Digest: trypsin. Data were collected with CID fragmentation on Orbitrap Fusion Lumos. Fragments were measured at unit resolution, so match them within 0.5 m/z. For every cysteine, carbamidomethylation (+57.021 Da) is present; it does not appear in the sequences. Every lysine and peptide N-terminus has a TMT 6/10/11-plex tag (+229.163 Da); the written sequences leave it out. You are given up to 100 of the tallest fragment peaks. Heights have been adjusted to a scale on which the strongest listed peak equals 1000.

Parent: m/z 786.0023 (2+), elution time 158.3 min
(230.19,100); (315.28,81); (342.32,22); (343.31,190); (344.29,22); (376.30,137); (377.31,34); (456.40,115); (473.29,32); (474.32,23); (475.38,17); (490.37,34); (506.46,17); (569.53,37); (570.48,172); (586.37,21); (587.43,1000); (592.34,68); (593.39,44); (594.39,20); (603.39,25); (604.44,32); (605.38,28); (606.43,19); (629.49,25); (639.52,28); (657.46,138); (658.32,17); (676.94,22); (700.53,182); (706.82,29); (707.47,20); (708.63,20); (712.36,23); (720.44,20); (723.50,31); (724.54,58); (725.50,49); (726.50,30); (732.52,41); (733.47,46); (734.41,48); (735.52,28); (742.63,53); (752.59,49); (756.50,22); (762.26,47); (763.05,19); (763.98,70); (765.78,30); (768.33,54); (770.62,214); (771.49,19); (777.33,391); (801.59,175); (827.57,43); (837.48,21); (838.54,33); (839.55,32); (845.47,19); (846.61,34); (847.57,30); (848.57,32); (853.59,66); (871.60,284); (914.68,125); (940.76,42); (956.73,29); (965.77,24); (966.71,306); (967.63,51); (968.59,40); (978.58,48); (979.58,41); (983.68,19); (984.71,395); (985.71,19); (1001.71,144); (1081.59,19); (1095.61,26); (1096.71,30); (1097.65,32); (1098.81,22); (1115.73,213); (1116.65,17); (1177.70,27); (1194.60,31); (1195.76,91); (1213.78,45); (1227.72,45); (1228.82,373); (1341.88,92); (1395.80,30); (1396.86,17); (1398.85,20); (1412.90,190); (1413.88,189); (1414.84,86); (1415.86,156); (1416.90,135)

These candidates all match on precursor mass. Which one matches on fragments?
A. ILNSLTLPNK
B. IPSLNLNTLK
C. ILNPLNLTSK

A - ILNSLTLPNK. Tally of matched b and y ions: 18 for A, 4 for B and 9 for C.

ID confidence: confident, 99%
Peaks accounted for: y(3)+ (587.43); b(7)+ (984.71); p-H2O++ (777.33); y(9)+ (1228.82); b(7)-H2O+ (966.71); b(6)+ (871.60); b(5)+ (770.62); y(8)+ (1115.73); b(1)+ (343.31); y(4)+ (700.53); y(5)+ (801.59); b(3)+ (570.48); y(7)+ (1001.71); b(4)+ (657.46); y(1)+ (376.30); y(6)+ (914.68); b(2)+ (456.40); b(9)+ (1195.76); a(1)+ (315.28); b(6)-H2O+ (853.59); b(5)-H2O+ (752.59); y(2)+ (490.37); y(1)+ isotope (377.31); y(2)-NH3+ (473.29); y(8)-H2O+ (1097.65); a(7)+ (956.73); b(4)-H2O+ (639.52); b(9)-H2O+ (1177.70); a(4)+ (629.49); y(8)-H2O+ isotope (1098.81); y(7)-H2O+ (983.68); b(5)+ isotope (771.49); b(7)+ isotope (985.71); b(4)+ isotope (658.32); y(8)+ isotope (1116.65)